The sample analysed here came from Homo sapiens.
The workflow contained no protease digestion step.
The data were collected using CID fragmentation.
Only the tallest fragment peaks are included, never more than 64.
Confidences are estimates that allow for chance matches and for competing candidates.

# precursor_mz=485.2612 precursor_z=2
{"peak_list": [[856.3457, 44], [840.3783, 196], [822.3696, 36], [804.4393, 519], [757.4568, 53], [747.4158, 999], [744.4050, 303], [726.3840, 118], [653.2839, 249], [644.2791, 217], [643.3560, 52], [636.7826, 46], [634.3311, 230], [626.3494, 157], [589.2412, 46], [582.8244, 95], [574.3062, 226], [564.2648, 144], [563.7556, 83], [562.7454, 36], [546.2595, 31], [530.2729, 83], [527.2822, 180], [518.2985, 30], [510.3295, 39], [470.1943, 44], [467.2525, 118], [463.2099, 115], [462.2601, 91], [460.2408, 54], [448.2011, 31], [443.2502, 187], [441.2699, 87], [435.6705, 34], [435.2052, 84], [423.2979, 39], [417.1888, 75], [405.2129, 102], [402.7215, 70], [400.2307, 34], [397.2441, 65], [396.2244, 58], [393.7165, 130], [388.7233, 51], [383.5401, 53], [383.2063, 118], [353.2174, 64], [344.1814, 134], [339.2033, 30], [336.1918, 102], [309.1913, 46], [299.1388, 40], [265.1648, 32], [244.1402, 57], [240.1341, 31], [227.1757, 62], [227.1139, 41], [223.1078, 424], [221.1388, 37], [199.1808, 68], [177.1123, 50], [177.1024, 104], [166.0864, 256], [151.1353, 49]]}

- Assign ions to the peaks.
  166.0864 = y1+; 223.1078 = y2+; 336.1918 = y3+; 726.3840 = y7+; 244.1402 = b2+; 400.2307 = b4+; 634.3311 = b6+; 747.4158 = b7+; 804.4393 = b8+; 402.7215 = b8++; 227.1139 = b2-NH3+; 383.2063 = b4-NH3+; 393.7165 = b8-H2O++; 405.2129 = int GSFL

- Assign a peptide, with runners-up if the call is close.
  SRVGSFLGF (0.99)
Probable co-eluting peptide: GQIEVVPEV/2 at m/z 485.27, with 344.1814 = y3+; 443.2502 = y4+; 527.2822 = b5+; 626.3494 = b6+